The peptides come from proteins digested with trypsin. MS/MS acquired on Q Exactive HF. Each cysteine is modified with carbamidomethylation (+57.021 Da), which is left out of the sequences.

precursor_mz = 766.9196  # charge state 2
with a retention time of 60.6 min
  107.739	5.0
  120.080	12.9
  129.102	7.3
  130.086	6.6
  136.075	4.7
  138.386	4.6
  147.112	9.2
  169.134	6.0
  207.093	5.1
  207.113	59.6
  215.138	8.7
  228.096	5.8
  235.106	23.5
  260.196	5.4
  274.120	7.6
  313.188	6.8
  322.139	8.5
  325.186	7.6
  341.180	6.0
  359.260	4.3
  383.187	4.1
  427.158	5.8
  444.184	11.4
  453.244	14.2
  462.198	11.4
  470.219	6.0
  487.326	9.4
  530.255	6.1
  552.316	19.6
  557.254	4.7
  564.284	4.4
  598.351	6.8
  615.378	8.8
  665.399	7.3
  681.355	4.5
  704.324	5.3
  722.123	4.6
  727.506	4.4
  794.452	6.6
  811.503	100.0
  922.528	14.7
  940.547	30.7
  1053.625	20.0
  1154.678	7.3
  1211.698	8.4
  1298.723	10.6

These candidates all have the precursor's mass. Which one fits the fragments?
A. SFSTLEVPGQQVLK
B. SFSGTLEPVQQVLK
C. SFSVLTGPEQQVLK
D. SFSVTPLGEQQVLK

B (SFSGTLEPVQQVLK).

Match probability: 99%
Annotated peaks: y(1) 147.112, y(2) 260.196, y(3) 359.260, y(4) 487.326, y(5) 615.378, y(7) 811.503, y(8) 940.547, y(9) 1053.625, y(10) 1154.678, y(11) 1211.698, y(12) 1298.723, b(2) 235.106, b(3) 322.139, y(1)-H2O 129.102, y(1)-NH3 130.086, y(5)-NH3 598.351, y(8)-H2O 922.528, b(5)-H2O 462.198, b(7)-H2O 704.324, a(2) 207.113, int TL 215.138, int PVQ 325.186, int PVQQ 453.244, int PVQQV 552.316, int PVQQVL 665.399, F immonium 120.080